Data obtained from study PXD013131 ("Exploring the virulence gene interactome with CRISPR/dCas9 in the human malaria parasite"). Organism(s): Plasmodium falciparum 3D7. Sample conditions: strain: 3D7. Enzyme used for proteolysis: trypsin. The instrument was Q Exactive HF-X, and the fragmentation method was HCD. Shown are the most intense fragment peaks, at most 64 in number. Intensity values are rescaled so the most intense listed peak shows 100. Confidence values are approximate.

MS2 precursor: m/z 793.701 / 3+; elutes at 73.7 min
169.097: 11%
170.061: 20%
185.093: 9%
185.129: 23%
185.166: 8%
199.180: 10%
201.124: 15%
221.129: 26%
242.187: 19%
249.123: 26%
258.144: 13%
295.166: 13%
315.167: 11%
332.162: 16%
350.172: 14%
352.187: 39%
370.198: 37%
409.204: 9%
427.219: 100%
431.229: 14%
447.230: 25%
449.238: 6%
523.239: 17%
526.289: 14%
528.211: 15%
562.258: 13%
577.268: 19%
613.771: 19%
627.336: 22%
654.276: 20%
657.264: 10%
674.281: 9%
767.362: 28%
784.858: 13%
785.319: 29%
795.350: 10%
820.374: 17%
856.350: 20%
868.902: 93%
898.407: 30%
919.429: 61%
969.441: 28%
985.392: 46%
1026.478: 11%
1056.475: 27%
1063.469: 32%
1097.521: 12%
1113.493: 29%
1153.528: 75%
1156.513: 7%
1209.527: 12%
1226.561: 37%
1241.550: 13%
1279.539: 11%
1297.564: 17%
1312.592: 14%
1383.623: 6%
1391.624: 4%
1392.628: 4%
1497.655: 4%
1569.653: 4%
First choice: IKPPSMDEQAEPSAMLMNMMK
Posterior probability: 0.99
Competing matches: none found
Mods: none
Monoisotopic mass: 2378.0813 Da
Explained intensity: 27%
Backbone bonds with an ion: 10 of 20
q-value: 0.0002
Protein: Calcyclin-binding protein (PF3D7_1238100, Q8I542)
Position in protein: 175-195
Organism: Plasmodium falciparum
Stretches of unproven order: I1-K2, P3-Q9, N18-K21
Ions assigned:
- 1153.528: y10
- 1226.561: b11
- 898.407: y7
- 969.441: y8
- 767.362: y6
- 1056.475: y9
- 654.276: y5
- 242.187: b2
- 577.268: y10^2+
- 523.239: y4
- 528.211: internal PPSMD
- 1209.527: b11-17
- 1097.521: b10
- 1026.478: b9
- 1392.628: b13-18